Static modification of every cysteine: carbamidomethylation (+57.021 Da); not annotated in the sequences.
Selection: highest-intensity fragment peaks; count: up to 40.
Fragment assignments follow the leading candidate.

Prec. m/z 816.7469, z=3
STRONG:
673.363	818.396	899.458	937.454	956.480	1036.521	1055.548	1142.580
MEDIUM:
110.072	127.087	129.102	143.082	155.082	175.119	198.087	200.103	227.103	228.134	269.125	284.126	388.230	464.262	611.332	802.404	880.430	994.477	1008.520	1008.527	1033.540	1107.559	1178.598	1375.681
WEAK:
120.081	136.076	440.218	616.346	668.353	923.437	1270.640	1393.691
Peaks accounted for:
ion	m/z
y1	175.119
y4	388.230
y6	616.346
y7	673.363
y8	802.404
y9	899.458
y10	956.480
y11	1055.548
y12	1142.580
y13	1270.640
b2	228.134
b4	464.262
b5	611.332
b6	668.353
b8	880.430
b9	937.454
b10	1036.521
b11	1107.559
b12	1178.598
b14	1393.691
b14-H2O	1375.681
a10	1008.527
int. GP-CO	127.087
int. AA	143.082
int. GP	155.082
int. AQ	200.103
int. PE	227.103
int. GPE	284.126
imm. H	110.072
imm. F	120.081
First choice: LNVHFGPDGVAAQSVGPEGVEAAAR
Estimated probability: 0.99
Mods: none
Calculated monoisotopic mass: 2447.2193 Da
Error: -0.2 ppm
Bonds covered: 18 of 24
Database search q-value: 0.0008

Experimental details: The study's record names Spodoptera frugiperda and Trichoplusia ni. Proteins were subjected to digestion with trypsin. Where isotope peaks gave a fragment's charge, it was converted to its singly charged m/z.